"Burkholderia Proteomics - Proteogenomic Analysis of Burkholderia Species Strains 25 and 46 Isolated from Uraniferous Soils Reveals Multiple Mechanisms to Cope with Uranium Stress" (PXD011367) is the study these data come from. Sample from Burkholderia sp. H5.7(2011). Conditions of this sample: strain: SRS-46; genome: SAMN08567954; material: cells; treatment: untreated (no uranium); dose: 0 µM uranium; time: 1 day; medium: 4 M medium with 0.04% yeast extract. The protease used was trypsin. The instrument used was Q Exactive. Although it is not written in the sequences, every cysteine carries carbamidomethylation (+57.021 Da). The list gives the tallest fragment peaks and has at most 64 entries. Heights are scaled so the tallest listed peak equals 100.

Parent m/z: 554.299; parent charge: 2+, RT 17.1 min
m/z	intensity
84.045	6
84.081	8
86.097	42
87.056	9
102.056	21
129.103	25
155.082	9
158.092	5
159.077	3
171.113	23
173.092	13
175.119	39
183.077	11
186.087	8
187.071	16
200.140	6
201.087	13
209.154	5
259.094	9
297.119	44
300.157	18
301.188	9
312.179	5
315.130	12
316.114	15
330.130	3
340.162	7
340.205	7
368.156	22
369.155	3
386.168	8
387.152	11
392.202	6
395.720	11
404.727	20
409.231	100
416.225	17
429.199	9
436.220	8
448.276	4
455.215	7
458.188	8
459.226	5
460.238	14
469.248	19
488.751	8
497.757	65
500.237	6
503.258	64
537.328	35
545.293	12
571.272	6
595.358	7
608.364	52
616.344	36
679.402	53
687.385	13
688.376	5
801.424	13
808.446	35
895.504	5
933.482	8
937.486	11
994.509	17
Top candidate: LGEEAAKPHR
Certainty: confident, 99%
Chemical formula: C47H78N16O15
Monoisotopic mass: 1106.5833 Da
Cleavages seen: 9 of 9
Measured neutral mass: 1106.583 Da
Order not shown by the fragments: none
Marked peaks:
m/z 84.045: E-18 immonium
m/z 84.081: K-17 immonium
m/z 86.097: L/I immonium
m/z 102.056: E immonium
m/z 158.092: y1-17
m/z 159.077: internal GE-28
m/z 171.113: b2
m/z 173.092: internal EA-28
m/z 175.119: y1
m/z 183.077: internal EA-18
m/z 187.071: internal GE
m/z 200.140: internal AK
m/z 201.087: internal EA
m/z 259.094: internal EE
m/z 300.157: b3
m/z 312.179: y2
m/z 316.114: internal GEE
m/z 330.130: internal EEA
m/z 340.205: y6(2+)
m/z 387.152: internal GEEA
m/z 392.202: y3-17
m/z 395.720: y7-18(2+)
m/z 404.727: y7(2+)
m/z 409.231: y3
m/z 429.199: b4
m/z 460.238: y8-18(2+)
m/z 469.248: y8(2+)
m/z 488.751: y9-18(2+)
m/z 497.757: y9(2+)
m/z 500.237: b5
m/z 537.328: y4
m/z 545.293: parent-18(2+)
m/z 571.272: b6
m/z 608.364: y5
m/z 679.402: y6
m/z 808.446: y7
m/z 933.482: b9
m/z 937.486: y8
m/z 994.509: y9